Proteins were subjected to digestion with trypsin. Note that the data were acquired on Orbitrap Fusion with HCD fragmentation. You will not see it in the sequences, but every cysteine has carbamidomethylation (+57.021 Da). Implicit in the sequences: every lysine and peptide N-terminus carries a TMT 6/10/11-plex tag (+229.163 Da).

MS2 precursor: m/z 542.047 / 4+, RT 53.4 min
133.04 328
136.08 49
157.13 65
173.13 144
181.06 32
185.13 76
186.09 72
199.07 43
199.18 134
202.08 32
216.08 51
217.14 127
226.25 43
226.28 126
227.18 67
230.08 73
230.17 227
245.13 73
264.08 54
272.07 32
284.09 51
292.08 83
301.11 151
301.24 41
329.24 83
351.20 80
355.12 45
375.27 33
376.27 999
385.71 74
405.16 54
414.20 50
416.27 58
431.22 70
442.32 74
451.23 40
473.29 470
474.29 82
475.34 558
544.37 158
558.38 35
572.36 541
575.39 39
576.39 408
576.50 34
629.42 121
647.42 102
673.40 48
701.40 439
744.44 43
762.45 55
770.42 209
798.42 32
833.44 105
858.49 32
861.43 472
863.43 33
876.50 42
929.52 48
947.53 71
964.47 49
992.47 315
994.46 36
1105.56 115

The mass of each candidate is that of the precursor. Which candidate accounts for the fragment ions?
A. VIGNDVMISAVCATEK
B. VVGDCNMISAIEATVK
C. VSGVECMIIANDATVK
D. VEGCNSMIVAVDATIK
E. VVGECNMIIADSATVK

Option C, VSGVECMIIANDATVK.

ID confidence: 0.99
What each peak is: [(133.04, "immonium C(cam)"), (157.13, "internal IA-CO"), (185.13, "internal IA"), (186.09, "internal AN"), (199.18, "internal II-CO"), (202.08, "internal ND-CO"), (217.14, "internal MI-CO"), (227.18, "internal II"), (230.08, "internal ND"), (230.17, "whole tag"), (245.13, "internal MI"), (264.08, "internal CM-CO"), (292.08, "internal CM"), (301.11, "internal AND"), (301.24, "a1+"), (329.24, "b1+"), (376.27, "y1+"), (405.16, "internal CMI"), (414.20, "internal IAND"), (416.27, "b2+"), (473.29, "b3+"), (475.34, "y2+"), (544.37, "a4+"), (558.38, "y3-H2O+"), (572.36, "b4+"), (576.39, "y3+"), (629.42, "y4-H2O+"), (647.42, "y4+"), (673.40, "a5+"), (701.40, "b5+"), (744.44, "y5-H2O+"), (762.45, "y5+"), (858.49, "y6-H2O+"), (861.43, "b6+"), (876.50, "y6+"), (929.52, "y7-H2O+"), (947.53, "y7+"), (964.47, "a7+"), (992.47, "b7+"), (1105.56, "b8+")]